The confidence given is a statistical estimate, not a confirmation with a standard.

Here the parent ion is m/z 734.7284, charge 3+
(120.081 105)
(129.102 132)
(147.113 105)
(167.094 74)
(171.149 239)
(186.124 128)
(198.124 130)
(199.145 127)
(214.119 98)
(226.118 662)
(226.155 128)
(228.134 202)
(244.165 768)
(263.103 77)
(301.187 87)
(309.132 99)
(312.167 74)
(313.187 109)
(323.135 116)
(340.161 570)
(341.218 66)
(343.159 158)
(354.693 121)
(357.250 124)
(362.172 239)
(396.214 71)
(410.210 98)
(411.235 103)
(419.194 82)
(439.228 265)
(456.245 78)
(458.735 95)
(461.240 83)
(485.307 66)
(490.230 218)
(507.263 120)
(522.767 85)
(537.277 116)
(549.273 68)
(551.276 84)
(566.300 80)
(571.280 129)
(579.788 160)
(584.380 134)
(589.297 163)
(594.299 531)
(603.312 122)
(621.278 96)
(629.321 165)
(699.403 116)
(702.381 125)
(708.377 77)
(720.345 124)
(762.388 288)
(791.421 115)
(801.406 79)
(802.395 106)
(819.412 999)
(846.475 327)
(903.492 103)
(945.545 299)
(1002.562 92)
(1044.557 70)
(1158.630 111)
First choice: VVNH(cam)SPQPQNVVFDVQIPK
Confidence: 0.85
Modifications: carbamidomethylation on H4 | Calculated mass: 2201.1593 Da | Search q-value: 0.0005 | Observed mass: 2201.163 Da
Annotated peaks: 147.11 y1, 244.17 y2, 357.25 y3, 485.31 y4, 584.38 y5, 699.40 y6, 846.48 y7, 945.55 y8, 199.15 b2, 313.19 b3, 507.26 b4, 594.30 b5, 819.41 b7, 410.21 b7++, 458.74 b8++, 522.77 b9++, 579.79 b10++, 629.32 b11++, 129.10 y1-H2O, 226.16 y2-H2O, 801.41 b7-H2O, 802.40 b7-NH3, 571.28 b10-NH3++, 171.15 a2, 791.42 a7, 186.12 VN-CO internal, 198.12 PQ-CO internal, 214.12 VN internal, 226.12 PQ internal, 228.13 VQ internal, 263.10 FD internal, 309.13 NH(cam) internal, 340.16 PQN internal, 341.22 VQI internal, 343.16 DVQ internal, 362.17 VFD internal, 439.23 PQNV internal, 456.25 DVQI internal, 461.24 VVFD internal, 490.23 FDVQ internal, 120.08 immonium F

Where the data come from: Digestion protease: trypsin. These are HCD spectra acquired on Q Exactive HF.